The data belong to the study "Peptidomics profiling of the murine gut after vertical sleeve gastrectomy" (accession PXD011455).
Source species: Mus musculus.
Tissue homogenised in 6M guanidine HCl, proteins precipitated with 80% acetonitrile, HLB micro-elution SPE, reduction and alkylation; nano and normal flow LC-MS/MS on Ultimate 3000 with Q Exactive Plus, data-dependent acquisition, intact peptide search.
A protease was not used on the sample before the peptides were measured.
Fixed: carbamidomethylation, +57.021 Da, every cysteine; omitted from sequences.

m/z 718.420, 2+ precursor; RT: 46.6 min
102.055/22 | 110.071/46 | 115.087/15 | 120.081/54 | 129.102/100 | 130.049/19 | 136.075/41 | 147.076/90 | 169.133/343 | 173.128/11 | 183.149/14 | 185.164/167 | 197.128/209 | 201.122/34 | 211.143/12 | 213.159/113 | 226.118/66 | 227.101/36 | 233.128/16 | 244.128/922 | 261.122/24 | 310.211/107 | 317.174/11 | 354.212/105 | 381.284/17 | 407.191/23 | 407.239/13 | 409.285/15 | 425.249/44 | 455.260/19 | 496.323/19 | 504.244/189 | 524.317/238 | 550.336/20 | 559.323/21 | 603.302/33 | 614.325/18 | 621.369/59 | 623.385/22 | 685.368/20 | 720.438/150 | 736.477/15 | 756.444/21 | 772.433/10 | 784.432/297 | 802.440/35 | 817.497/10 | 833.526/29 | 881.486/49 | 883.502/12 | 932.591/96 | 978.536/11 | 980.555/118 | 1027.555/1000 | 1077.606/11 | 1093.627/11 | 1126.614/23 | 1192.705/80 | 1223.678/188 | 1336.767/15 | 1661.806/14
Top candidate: VLPVPQKAVPYPQ [99%]
Mods: none; Monoisotopic mass: 1434.8235 Da; Intensity explained: 79%; Bond coverage: 10 of 12; Source protein: Beta-casein (CSN2, P02666); Position in protein: 185-197; Species: Bos taurus; Measured neutral mass: 1434.825 Da; Order not fixed by the main ion series: P5-Q6, K7-A8
Identified fragments: 130.049 is y1-NH3; 136.075 is imm Y; 147.076 is y1; 169.133 is internal-PV-CO; 183.149 is internal-LP-CO; 185.164 is a2; 197.128 is internal-PV; 211.143 is internal-LP; 213.159 is b2; 226.118 is y2-H2O; 227.101 is y2-NH3; 233.128 is internal-PY-CO; 244.128 is y2; 261.122 is internal-PY; 310.211 is b3; 354.212 is internal-PQK; 381.284 is a4; 407.191 is y3; 409.285 is b4; 425.249 is internal-PQKA; 504.244 is y4; 524.317 is internal-PQKAV; 550.336 is internal-PVPQK; 621.369 is internal-PVPQKA; 802.440 is y7; 833.526 is b8; 932.591 is b9; 1027.555 is y9; 1126.614 is y10; 1192.705 is b11; 1223.678 is y11; 1336.767 is y12